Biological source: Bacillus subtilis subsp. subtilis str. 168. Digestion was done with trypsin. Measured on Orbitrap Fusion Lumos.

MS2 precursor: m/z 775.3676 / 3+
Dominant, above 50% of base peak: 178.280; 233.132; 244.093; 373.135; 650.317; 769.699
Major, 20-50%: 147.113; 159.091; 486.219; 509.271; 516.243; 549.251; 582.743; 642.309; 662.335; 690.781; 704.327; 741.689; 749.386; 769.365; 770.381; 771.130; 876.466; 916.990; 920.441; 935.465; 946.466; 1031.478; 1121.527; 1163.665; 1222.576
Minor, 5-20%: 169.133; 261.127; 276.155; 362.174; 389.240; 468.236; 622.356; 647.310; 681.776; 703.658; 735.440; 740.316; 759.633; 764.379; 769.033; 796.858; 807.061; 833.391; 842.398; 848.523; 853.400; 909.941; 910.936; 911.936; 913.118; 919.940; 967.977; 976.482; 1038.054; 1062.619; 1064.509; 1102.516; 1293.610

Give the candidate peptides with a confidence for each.
NEEIGVGFNAATGEWVNM[+15.9949]IEK
Est. probability: 99%

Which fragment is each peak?
147.113  y1
276.155  y2
389.240  y3
650.317  y5
749.386  y6
935.465  y7
468.236  y7++
1064.509  y8
1121.527  y9
1222.576  y10
1293.610  y11
647.310  y11++
919.940  y17++
976.482  y18++
244.093  b2
373.135  b3
486.219  b4
642.309  b6
1031.478  b10
1102.516  b11
910.936  y17-H2O++
967.977  y18-NH3++
769.365  prec-H2O+++
233.132  int(M[+15.9949]I-CO)
261.127  int(M[+15.9949]I)
159.091  imm W
920.441  y17++ iso1

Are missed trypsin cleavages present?
No, none.

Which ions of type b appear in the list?
b2, b3, b4, b6, b10 and b11.

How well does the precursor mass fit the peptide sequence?
A theoretical m/z of 775.3670 puts the error at +0.8 ppm.

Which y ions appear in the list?
y1, y2, y3, y5, y6, y7, y8, y9, y10, y11, y17 and y18.